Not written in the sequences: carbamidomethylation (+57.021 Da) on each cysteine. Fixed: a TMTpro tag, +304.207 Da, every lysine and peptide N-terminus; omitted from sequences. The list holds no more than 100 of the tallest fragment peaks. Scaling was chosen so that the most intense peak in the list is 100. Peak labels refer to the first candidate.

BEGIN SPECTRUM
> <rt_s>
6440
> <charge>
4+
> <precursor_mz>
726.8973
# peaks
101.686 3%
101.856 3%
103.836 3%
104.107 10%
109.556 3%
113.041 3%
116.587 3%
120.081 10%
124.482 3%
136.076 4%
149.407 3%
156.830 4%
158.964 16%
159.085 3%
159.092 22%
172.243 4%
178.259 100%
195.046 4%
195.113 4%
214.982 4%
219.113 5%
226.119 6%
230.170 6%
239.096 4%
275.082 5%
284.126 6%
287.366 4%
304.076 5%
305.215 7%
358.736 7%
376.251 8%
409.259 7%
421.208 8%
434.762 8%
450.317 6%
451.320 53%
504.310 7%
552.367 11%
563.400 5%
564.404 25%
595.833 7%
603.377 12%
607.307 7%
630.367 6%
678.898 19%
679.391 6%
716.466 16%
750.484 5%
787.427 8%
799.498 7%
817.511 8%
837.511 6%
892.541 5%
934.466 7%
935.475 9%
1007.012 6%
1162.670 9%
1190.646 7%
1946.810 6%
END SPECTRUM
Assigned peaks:
451.320: y1 +K
564.404: y2 +L
750.484: y3 +W
837.511: y4 +S
1162.670: y7 +PEV
630.367: y8 2+ +P
678.898: y9 2+ +P
376.251: b1 +A
603.377: b3 +LN
716.466: b4 +L
817.511: b5 +T
1190.646: b8 +CNV
799.498: b5-H2O
421.208: int(PPPE)
607.307: int(PPPEVS)
159.092: imm(W)
305.215: whole tag
Match: ALNLTCNVWGDPPPEVSWLK (prob. 99%)
Mods: only the fixed ones
Calculated monoisotopic mass: 2903.5501 Da
Intensity explained: 40%
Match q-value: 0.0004
Taxon: Mus musculus
Neutral mass: 2903.560 Da

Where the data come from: Sample source (organism): Mus musculus. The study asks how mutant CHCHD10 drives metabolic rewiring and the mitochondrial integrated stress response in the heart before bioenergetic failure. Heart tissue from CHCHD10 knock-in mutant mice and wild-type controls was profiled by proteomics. Recorded for this sample: material: heart. Proteins were digested with trypsin. The fragmentation method was HCD, and the measurements were made on Orbitrap Fusion Lumos.